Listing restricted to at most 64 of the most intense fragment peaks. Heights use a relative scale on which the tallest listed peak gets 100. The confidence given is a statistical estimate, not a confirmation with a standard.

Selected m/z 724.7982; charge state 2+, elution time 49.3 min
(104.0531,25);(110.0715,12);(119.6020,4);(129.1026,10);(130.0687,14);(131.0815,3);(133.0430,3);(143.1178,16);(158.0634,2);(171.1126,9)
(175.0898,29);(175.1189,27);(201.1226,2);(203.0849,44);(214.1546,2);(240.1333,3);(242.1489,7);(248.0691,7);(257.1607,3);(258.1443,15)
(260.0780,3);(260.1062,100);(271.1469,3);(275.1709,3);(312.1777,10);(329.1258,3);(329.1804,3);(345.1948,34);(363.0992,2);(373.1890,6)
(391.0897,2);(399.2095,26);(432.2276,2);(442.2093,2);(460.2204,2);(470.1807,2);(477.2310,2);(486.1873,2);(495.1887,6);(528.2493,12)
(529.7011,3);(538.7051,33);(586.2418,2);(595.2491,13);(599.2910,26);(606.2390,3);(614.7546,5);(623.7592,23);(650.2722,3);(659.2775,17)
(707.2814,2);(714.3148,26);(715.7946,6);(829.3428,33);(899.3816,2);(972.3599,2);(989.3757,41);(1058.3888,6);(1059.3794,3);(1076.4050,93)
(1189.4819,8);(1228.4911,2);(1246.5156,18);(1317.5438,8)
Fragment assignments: y1 +R (175.1189), y2 +H (312.1777), y3 +S (399.2095), y4 +E (528.2493), y5 +A (599.2910), y6 +D (714.3148), y7 +D (829.3428), y8 +C[Carbamidomethyl] (989.3757), y8 2+ (495.1887), y9 +S (1076.4050), y9 2+ (538.7051), y10 +L (1189.4819), y10 2+ (595.2491), y11 +G (1246.5156), y11 2+ (623.7592), y12 +A (1317.5438), y12 2+ (659.2775), b2 +MA (203.0849), b3 +G (260.1062), b4 +L (373.1890), b5 +S (460.2204), y8-H2O 2+ (486.1873), y9-H2O (1058.3888), y9-NH3 (1059.3794), y9-H2O 2+ (529.7011), y10-H2O 2+ (586.2418), y11-H2O (1228.4911), y11-H2O 2+ (614.7546), y12-H2O 2+ (650.2722), b5-H2O (442.2093), a2 (175.0898), a4 (345.1948), a5 (432.2276), precursor-H2O 2+ (715.7946), internal-GL-CO (143.1178), internal-GL (171.1126), internal-LS (201.1226), internal-GLS-H2O (240.1333), internal-AGL (242.1489), internal-SC[Carbamidomethyl] (248.0691), internal-GLS (258.1443), internal-AGLS (329.1804), internal-SC[Carbamidomethyl]D (363.0992), internal-C[Carbamidomethyl]DD (391.0897), Imm-M (104.0531), Imm-H (110.0715), Imm-C(cam) (133.0430)
Suggested sequence: MAGLSC[Carbamidomethyl]DDAESHR
Confidence: high
Modified residues: carbamidomethylation on C6
Molecular formula: C55H89N19O23S2
Calculated monoisotopic mass: 1447.5820 Da
Explained intensity: 93%
Bonds covered: 12 of 12
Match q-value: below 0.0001
Protein match: Thioredoxin domain-containing protein (NEMVEDRAFT_v1g234225, A7RMT9)
Position in protein: 65-77
Species: Nematostella vectensis
Observed mass: 1447.582 Da

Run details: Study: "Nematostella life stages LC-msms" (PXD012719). Sample organism: Nematostella vectensis. Proteins were subjected to digestion with trypsin. MS2 spectra: HCD, acquired on Q Exactive.